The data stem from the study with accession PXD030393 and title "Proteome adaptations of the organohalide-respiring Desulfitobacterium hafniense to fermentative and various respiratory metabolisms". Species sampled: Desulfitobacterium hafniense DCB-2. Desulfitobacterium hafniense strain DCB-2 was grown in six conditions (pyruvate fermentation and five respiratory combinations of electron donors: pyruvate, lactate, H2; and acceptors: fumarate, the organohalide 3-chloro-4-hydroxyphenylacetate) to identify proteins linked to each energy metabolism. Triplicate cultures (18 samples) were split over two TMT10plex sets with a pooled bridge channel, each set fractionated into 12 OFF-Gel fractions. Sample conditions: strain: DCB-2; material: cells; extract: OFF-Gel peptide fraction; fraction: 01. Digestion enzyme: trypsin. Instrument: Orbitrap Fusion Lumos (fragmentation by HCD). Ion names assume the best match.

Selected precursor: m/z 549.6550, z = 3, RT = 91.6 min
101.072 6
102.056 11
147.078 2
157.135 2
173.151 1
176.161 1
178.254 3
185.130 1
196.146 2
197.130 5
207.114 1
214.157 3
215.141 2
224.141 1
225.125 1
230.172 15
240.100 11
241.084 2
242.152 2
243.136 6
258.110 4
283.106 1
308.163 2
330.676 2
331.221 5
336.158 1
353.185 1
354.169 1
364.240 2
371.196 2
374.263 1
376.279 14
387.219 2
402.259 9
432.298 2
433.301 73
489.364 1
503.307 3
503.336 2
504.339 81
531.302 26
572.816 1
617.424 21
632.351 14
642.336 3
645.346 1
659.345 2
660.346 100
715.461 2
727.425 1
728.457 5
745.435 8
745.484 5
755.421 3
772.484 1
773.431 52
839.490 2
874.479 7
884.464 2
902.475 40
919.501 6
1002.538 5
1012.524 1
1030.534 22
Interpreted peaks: immonium Q at 101.072, immonium E at 102.056, internal LA-CO at 157.135, internal LA at 185.130, internal QL-CO at 214.157, internal EL-CO at 215.141, internal EL-H2O at 225.125, cleaved tag at 230.172, internal EQ-H2O at 240.100, internal QL at 242.152, internal EL at 243.136, internal EQ at 258.110, b1 at 331.221, internal LEQ-H2O at 353.185, internal LEQ at 371.196, a2 at 374.263, y1 at 376.279, b2 at 402.259, y2 at 433.301, a3 at 503.307, y3 at 504.339, b3 at 531.302, y4 at 617.424, a4 at 632.351, b4-H2O at 642.336, b4 at 660.346, y5-NH3 at 728.457, a5 at 745.435, y5 at 745.484, b5-H2O at 755.421, b5 at 773.431, a6 at 874.479, b6-H2O at 884.464, b6 at 902.475, a7 at 1002.538, b7-H2O at 1012.524, b7 at 1030.534
Best candidate: [+229.1629]-TAEELEQLAGK[+229.1629] [99%]
Chemical formula: C66[13C]8H125N15[15N]2O24 | Theoretical neutral mass: 1645.9292 Da | Precursor mass error: +8.4 ppm | Matched intensity: 92% | Backbone bonds with an ion: 10 of 10 | Taxon: Desulfitobacterium hafniense | Precursor neutral mass: 1645.943 Da | Order not fixed by the main ion series: none